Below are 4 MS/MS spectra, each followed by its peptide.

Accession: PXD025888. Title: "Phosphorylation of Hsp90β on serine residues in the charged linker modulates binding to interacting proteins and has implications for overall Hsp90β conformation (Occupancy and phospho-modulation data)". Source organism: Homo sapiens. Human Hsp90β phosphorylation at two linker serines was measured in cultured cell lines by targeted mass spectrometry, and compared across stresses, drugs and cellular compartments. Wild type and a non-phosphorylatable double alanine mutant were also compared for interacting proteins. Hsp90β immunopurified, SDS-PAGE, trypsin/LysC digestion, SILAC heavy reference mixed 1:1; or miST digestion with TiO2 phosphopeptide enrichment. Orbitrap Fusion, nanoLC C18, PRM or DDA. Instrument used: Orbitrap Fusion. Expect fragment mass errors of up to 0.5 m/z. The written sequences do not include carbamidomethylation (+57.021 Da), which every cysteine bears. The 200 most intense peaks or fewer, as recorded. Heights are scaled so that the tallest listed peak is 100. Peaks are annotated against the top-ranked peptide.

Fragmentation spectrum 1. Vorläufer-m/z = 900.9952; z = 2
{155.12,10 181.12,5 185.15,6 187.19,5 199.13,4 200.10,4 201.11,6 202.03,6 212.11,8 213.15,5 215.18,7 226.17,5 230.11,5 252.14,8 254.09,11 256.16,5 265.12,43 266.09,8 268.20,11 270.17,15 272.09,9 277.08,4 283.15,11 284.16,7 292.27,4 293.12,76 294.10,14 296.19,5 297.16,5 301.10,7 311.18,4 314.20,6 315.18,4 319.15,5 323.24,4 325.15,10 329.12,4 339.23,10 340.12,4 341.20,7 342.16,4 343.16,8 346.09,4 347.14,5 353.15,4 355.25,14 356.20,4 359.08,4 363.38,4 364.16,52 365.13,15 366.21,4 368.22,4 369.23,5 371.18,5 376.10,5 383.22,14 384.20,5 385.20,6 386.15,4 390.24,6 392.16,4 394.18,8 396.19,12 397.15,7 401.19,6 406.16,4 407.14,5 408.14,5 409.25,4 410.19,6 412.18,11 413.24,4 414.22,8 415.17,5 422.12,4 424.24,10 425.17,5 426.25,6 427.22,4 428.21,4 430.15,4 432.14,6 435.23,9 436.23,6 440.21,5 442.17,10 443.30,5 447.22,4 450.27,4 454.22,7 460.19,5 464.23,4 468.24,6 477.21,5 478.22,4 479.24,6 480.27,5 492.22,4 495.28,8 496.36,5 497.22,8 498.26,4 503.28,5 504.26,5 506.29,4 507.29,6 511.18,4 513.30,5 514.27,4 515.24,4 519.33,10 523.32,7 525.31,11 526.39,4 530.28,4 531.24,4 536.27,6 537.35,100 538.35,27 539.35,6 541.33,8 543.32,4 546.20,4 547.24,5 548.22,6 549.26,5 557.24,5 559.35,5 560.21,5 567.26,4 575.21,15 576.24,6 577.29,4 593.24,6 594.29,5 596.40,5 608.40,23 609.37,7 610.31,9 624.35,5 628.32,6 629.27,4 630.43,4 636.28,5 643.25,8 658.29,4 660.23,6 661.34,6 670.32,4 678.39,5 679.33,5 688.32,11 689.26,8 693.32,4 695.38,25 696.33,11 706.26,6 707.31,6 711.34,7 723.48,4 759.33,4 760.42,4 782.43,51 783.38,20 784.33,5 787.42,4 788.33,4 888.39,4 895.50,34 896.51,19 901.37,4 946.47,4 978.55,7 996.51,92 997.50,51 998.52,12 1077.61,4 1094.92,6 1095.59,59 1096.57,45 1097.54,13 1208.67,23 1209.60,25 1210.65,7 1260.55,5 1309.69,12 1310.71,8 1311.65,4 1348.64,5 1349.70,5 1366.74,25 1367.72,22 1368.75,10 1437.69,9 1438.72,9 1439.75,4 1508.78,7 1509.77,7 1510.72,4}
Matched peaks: 155.12 is y1 | 268.20 is y2 | 339.23 is y3 | 440.21 is y4 | 537.35 is y5 | 608.40 is y6 | 695.38 is y7 | 782.43 is y8 | 895.50 is y9 | 996.51 is y10 | 1095.59 is y11 | 1208.67 is y12 | 1309.69 is y13 | 1366.74 is y14 | 1437.69 is y15 | 293.12 is b2 | 364.16 is b3 | 435.23 is b4 | 492.22 is b5 | 593.24 is b6 | 706.26 is b7 | 519.33 is y5-18 | 978.55 is y10-18 | 1077.61 is y11-18 | 346.09 is b3-18 | 575.21 is b6-18 | 688.32 is b7-18 | 787.42 is b8-18 | 888.39 is b9-18 | 265.12 is a2 | 407.14 is a4 | 464.23 is a5 | 365.13 is b3 isotope | 538.35 is y5 isotope | 576.24 is b6-18 isotope | 609.37 is y6 isotope | 696.33 is y7 isotope | 783.38 is y8 isotope | 896.51 is y9 isotope | 997.50 is y10 isotope | 1096.57 is y11 isotope | 1310.71 is y13 isotope | 1367.72 is y14 isotope | 1438.72 is y15 isotope
Sequences that fit:
1. YEAAGTLVTLSSAPTAIK(+8) (0.99)
Molecular formula: C74[13C]6H133N17[15N]2O27 | Precursor error: -0.1 ppm | Cleavages seen: 16 of 17 | Observed mass: 1799.976 Da

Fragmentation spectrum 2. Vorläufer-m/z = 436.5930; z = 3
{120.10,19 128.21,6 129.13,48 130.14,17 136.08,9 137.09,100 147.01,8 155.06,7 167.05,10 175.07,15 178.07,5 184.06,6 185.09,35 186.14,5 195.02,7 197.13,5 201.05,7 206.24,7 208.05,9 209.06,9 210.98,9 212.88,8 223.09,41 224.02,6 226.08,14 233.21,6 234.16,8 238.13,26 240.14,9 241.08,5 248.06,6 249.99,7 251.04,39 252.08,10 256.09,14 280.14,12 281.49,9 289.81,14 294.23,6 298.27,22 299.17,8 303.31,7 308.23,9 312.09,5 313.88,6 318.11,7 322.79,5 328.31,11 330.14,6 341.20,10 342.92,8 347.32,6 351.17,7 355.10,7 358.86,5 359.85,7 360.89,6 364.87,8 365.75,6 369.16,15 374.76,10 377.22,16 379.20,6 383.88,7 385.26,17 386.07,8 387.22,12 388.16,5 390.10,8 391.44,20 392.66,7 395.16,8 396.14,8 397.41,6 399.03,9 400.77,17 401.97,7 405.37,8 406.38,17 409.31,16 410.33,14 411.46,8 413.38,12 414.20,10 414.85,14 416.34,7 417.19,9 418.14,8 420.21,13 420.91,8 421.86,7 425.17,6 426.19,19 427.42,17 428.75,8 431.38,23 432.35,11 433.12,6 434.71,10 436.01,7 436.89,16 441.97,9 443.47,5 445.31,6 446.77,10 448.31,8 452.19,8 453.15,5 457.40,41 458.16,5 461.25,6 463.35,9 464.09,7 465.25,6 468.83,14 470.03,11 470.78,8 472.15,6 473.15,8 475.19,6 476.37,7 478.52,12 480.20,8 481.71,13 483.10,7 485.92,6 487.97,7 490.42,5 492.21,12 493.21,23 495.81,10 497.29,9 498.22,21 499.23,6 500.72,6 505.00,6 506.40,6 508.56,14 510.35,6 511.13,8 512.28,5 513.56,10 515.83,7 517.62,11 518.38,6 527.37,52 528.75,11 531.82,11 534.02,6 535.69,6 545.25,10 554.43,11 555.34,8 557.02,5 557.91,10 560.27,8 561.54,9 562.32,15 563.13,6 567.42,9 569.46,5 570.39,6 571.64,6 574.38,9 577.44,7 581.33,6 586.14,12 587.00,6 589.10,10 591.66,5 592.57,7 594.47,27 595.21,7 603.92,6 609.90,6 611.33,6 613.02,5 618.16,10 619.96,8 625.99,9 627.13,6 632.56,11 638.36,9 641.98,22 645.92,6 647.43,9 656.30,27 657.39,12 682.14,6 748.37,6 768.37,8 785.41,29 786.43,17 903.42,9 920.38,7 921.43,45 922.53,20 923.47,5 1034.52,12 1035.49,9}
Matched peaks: 185.09 is y1 | 298.27 is y2 | 426.19 is y3 | 527.37 is y4 | 656.30 is y5 | 785.41 is y6 | 921.43 is y7 | 1034.52 is y8 | 387.22 is b3 | 441.97 is b7^2+ | 562.32 is b9^2+ | 167.05 is y1-18 | 280.14 is y2-18 | 256.09 is b2-18 | 391.44 is b6^2+ or y9^3+ | 657.39 is y5 isotope | 786.43 is y6 isotope | 922.53 is y7 isotope | 1035.49 is y8 isotope
Sequences that fit:
1. K(+8)HLK(+8)EETQLR(+10) (0.99)
Molecular formula: C37[13C]18H96N10[15N]8O17 | Precursor error: +0.3 ppm | Cleavages seen: 8 of 9 | Observed mass: 1306.757 Da

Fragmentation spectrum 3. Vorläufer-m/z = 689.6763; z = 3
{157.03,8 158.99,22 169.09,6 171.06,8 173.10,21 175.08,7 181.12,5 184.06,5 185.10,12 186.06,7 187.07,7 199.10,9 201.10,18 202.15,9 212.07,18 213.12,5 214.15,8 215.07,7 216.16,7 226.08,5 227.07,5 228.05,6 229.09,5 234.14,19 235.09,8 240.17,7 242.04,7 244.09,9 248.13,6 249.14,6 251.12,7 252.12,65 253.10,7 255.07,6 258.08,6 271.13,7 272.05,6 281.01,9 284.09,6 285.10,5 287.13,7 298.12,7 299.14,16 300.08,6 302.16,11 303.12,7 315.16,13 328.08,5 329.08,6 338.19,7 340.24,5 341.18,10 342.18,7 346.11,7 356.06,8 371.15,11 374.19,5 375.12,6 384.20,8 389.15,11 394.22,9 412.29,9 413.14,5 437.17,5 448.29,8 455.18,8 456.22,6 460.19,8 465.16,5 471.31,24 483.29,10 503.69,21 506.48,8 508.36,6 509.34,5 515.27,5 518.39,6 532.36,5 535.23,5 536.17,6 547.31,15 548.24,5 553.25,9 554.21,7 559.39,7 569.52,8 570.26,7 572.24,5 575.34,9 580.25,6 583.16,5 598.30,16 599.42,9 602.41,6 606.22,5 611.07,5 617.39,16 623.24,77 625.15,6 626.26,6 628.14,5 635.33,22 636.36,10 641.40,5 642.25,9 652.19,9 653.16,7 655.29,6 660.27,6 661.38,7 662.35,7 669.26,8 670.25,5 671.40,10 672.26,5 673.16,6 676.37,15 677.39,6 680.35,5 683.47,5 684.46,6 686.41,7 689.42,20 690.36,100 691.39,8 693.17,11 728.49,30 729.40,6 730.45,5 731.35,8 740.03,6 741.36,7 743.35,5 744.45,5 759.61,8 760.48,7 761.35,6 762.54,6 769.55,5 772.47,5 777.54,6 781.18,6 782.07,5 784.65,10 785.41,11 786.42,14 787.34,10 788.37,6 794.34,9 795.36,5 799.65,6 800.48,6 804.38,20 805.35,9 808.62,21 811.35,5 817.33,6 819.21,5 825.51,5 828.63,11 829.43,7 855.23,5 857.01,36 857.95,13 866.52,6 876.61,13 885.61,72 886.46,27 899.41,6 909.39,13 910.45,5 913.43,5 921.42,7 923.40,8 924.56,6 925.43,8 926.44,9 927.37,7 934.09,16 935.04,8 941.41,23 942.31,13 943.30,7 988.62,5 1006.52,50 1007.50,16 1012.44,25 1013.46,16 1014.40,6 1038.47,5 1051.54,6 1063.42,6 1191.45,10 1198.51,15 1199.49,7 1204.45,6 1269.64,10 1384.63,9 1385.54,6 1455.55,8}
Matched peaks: 252.12 is y2 | 389.15 is y3 | 547.31 is y5 | 676.37 is y6 | 804.38 is y7 | 941.41 is y8 | 471.31 is y8^2+ | 1012.44 is y9 | 1198.51 is y10 | 1269.64 is y11 | 635.33 is y11^2+ | 1384.63 is y12 | 1455.55 is y13 | 728.49 is y13^2+ | 828.63 is y15^2+ | 857.01 is y16^2+ | 885.61 is y17^2+ | 934.09 is y18^2+ | 201.10 is b2 | 298.12 is b3 | 683.47 is b8 | 234.14 is y2-18 | 371.15 is y3-18 | 923.40 is y8-18 | 173.10 is a2 | 384.20 is a5 | 623.24 is y18^3+ or b13-18^2+ | 158.99 is imm W | 548.24 is y5 isotope | 677.39 is y6 isotope | 805.35 is y7 isotope | 942.31 is y8 isotope | 1013.46 is y9 isotope | 1199.49 is y10 isotope | 1385.54 is y12 isotope
Sequences that fit:
1. LSPGGSLADAWAHQEGTHPK(+8) (0.99)
Molecular formula: C84[13C]6H135N25[15N]2O29 | Precursor error: +0.5 ppm | Cleavages seen: 15 of 19 | Observed mass: 2066.007 Da

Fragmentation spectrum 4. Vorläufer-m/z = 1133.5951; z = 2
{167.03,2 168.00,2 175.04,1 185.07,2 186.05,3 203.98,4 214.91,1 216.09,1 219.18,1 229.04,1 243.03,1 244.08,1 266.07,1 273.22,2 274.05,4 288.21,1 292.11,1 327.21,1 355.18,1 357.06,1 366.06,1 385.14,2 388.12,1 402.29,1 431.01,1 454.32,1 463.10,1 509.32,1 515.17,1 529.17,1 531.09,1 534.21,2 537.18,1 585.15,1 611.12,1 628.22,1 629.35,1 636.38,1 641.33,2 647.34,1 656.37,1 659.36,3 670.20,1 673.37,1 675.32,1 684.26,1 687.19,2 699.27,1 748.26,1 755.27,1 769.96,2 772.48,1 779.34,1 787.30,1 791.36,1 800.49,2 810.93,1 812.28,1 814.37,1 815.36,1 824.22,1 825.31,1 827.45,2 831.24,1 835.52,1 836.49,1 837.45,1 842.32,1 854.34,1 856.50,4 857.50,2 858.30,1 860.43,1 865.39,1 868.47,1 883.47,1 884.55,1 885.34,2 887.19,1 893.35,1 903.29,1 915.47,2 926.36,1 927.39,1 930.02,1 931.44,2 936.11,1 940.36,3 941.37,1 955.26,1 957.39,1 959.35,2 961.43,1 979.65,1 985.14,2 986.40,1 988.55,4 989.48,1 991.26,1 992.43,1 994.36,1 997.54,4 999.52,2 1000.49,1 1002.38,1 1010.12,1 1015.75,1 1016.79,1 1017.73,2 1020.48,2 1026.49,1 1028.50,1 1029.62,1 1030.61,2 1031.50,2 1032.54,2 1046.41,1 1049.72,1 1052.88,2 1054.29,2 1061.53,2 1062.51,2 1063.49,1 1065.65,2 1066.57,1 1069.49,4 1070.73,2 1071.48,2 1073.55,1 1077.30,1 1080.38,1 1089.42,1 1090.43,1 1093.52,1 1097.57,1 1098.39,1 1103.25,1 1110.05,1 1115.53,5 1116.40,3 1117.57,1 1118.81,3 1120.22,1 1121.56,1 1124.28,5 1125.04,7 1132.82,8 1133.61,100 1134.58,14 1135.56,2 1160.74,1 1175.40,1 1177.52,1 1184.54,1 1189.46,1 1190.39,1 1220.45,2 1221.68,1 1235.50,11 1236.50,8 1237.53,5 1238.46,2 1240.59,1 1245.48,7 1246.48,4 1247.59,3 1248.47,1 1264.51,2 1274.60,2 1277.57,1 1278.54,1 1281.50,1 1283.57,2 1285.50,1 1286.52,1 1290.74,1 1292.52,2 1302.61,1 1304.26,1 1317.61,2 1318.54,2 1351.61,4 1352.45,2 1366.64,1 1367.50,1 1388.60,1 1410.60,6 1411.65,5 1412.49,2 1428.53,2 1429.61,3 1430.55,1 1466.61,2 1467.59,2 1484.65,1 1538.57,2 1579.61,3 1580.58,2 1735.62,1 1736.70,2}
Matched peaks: 185.07 is y1 | 385.14 is y3 | 585.15 is y5 | 684.26 is y6 | 926.36 is y8 | 1062.51 is y9 | 1177.52 is y10 | 1264.51 is y11 | 1351.61 is y12 | 1466.61 is y13 | 997.54 is y18^2+ | 273.22 is b2 | 402.29 is b3 | 800.49 is b7 | 915.47 is b8 | 1002.38 is b9 | 670.20 is b6-17 | 659.36 is a6 | 772.48 is a7 | 1124.28 is precursor-18^2+ | 1063.49 is y9 isotope | 1352.45 is y12 isotope | 1467.59 is y13 isotope
Sequences that fit:
1. K(+8)K(+8)EEGVIDSSDK(+8)EIVAEAER(+10) (0.99)
Molecular formula: C69[13C]24H158N16[15N]10O37 | Precursor error: -1.5 ppm | Cleavages seen: 12 of 19 | Observed mass: 2265.176 Da